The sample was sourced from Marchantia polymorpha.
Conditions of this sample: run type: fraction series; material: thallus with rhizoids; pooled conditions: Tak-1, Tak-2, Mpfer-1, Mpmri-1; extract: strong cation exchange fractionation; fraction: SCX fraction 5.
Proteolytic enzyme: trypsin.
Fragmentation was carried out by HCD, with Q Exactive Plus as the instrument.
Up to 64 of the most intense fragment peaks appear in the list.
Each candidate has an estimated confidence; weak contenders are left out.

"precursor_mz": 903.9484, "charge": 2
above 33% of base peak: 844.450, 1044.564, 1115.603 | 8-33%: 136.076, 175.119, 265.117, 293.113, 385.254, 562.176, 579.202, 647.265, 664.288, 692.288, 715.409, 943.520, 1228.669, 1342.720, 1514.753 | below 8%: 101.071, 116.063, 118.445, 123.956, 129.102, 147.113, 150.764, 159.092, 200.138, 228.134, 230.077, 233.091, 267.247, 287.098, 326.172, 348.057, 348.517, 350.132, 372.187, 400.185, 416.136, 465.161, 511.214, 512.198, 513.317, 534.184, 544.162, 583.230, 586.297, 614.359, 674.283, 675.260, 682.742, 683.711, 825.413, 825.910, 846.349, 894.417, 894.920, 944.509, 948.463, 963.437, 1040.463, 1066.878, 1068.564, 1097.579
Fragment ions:
1115.603 y10
1044.564 y9
844.450 y7
943.520 y8
385.254 y3
692.288 b6
715.409 y6
136.076 imm. Y
265.117 a2
293.113 b2
175.119 y1
562.176 b5-NH3
1228.669 y11
1342.720 y12
664.288 a6
579.202 b5
1097.579 y10-H2O
614.359 y5
465.161 b4
287.098 int(GDN)
228.134 int(NI)
675.260 b6-NH3
513.317 y4
846.349 b8-H2O
963.437 b9
674.283 b6-H2O
101.071 imm. Q
200.138 int(NI-CO)
350.132 b3
230.077 int(DN)
Rank 1: YEGDNIATVETTQPIR
Certainty: 99%
Other possibilities: none
Modifications: none
Calculated monoisotopic mass: 1805.8796 Da
Bond coverage: 13 of 15
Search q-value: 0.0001
Observed mass: 1805.882 Da
Stretches of unproven order: Y1-E2, P14-I15